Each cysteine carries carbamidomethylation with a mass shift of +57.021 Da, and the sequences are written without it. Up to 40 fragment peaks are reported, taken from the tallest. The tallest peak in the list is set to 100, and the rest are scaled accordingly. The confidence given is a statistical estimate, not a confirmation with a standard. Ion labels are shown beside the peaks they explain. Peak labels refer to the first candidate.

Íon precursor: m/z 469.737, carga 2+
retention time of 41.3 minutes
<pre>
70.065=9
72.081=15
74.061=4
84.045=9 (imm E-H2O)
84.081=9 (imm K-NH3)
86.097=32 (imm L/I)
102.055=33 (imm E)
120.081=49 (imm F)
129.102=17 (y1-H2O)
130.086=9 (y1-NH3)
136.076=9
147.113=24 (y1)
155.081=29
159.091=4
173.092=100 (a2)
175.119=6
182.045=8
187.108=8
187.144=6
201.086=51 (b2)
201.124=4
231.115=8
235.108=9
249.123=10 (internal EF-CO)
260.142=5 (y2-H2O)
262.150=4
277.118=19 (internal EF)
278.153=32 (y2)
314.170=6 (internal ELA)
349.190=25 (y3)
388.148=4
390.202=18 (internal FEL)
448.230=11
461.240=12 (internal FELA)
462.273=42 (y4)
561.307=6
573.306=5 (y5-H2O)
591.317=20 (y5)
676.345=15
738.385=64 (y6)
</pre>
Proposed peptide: AEFELAMK, firm
Mods: none
Elemental formula: C42H67N9O13S
Share of listed intensity explained: 79%
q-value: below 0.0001
Organism: Sordaria macrospora
Residues the ladder does not order: A1-E2

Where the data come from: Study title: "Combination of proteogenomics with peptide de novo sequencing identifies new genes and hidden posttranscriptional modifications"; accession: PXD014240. Derived from Sordaria macrospora. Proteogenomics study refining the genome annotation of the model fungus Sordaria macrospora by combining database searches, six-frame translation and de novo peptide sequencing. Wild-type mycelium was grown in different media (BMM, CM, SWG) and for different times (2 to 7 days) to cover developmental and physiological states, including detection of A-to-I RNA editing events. The sample: strain: R19027 (wild type); genotype: wild type; genome: PRJNA391581; material: mycelium; time: 7 days; medium: BMM liquid medium; method: trypsin digestion, pH 8. Protease for the digest: trypsin.